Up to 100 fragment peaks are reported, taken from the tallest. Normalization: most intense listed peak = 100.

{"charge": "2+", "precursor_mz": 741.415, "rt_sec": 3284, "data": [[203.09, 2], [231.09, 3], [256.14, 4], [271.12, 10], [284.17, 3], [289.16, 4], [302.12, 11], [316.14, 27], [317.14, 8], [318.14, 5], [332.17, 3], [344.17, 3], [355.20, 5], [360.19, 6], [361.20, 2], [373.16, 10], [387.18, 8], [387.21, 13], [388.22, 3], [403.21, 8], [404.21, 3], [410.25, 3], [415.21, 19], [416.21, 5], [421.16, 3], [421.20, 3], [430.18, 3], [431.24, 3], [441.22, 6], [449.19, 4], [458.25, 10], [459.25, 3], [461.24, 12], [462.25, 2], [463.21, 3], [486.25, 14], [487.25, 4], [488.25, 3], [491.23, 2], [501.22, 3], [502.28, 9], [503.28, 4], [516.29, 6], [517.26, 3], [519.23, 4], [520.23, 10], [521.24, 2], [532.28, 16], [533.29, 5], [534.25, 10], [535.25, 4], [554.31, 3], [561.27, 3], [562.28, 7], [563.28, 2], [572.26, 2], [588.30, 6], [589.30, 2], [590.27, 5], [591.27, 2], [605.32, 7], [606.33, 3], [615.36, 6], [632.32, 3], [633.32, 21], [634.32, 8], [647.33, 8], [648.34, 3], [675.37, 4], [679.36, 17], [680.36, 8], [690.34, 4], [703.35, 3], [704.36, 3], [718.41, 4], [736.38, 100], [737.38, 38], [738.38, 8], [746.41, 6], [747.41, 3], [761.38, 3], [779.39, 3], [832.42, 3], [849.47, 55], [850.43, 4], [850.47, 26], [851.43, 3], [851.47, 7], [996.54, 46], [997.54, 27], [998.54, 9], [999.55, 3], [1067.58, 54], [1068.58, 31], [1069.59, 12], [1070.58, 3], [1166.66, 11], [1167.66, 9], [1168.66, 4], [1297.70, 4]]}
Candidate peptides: {"LAMVAFLGFATAAAK": "99%"}
Modified residues: none
Elemental formula: C70H112N16O17S
Theoretical neutral mass: 1480.8112 Da
Protein match: Chloroplast light-harvesting protein CP29 Lhcb4 (A4QPH7)
Neutral mass: 1480.815 Da
Peak assignments: {"y3-H2O+": 271.12, "y3+": 289.16, "b3+": 316.14, "y4+": 360.19, "a4+": 387.21, "b4+": 415.21, "b4+ isotope": 416.21, "a5+": 458.25, "y5+": 461.24, "y5+ isotope": 462.25, "b5+": 486.25, "b5+ isotope": 487.25, "y6+": 532.28, "y6+ isotope": 533.29, "y11++": 534.25, "a6+": 605.32, "b6-H2O+": 615.36, "b6+": 633.32, "b6+ isotope": 634.32, "y7+": 679.36, "y7+ isotope": 680.36, "y8+": 736.38, "y8+ isotope": 737.38, "b7+": 746.41, "b7+ isotope": 747.41, "y9-NH3+": 832.42, "y9+": 849.47, "y9+ isotope": 850.43, "y10+": 996.54, "y10+ isotope": 997.54, "y11+": 1067.58, "y11+ isotope": 1068.58, "y12+": 1166.66, "y12+ isotope": 1167.66, "y13+": 1297.70}

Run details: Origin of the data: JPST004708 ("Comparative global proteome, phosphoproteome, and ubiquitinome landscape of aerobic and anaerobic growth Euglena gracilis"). The sample derives from Euglena gracilis. The sample: strain: NIES-48; material: cells; treatment: aerobic; medium: nitrogen-free modified Cramer-Myers medium pH 3.5; extract: K-epsilon-GG ubiquitin remnant peptide enrichment; method: timsTOF HT, 60 min gradient, DDA. Digestion: trypsin. Fragment masses are of low resolution, good to about 0.5 m/z.